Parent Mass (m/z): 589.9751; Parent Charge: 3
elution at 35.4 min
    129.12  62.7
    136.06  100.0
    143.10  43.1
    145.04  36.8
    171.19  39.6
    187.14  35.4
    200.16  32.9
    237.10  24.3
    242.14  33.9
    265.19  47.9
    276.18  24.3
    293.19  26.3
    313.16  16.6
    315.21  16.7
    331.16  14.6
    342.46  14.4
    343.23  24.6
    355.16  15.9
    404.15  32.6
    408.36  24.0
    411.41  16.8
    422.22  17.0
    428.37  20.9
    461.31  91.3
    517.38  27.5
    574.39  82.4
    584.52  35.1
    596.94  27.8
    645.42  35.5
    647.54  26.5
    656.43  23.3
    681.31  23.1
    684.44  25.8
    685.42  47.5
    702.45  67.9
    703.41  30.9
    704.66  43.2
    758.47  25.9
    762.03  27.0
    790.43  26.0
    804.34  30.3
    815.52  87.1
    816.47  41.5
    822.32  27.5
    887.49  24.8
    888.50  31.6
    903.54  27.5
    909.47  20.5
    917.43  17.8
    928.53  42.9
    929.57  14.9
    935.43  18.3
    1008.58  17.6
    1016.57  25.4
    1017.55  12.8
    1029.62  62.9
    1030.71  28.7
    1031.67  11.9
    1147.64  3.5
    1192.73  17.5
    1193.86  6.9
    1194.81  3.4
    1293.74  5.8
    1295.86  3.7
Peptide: SGTNDTYTIIQLGKEK, probability 0.99
Modified residues: none | Elemental formula: C76H126N20O28 | Explained intensity: 58% | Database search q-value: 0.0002 | Source protein: Rab11 family-interacting protein 2 (Rab11fip2, G3XA57)
What each peak is:
- 129.12: y1-H2O
- 136.06: imm Y
- 145.04: b2
- 276.18: y2
- 404.15: y3
- 408.36: y7(2+)
- 461.31: y4
- 574.39: y5
- 596.94: y10(2+)
- 645.42: b12-H2O(2+)
- 647.54: y11(2+)
- 684.44: y6-H2O
- 685.42: y6-NH3
- 702.45: y6
- 703.41: y6 iso1
- 704.66: y12(2+)
- 762.03: y13(2+)
- 815.52: y7
- 816.47: y7 iso1
- 822.32: b8-H2O
- 928.53: y8
- 929.57: y8 iso1
- 935.43: b9-H2O
- 1029.62: y9
- 1030.71: y9 iso1
- 1192.73: y10
- 1193.86: y10 iso1
- 1293.74: y11

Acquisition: The sample derives from Mus musculus. Experimental condition: strain: Swiss; material: brain synaptic membrane fraction; time: postnatal day 15; extract: immunoprecipitation, on-bead tryptic digest. Proteins were digested with trypsin. How were the spectra acquired? On Orbitrap Fusion Lumos, using HCD. The fragment scans are low resolution (about ±0.5 m/z).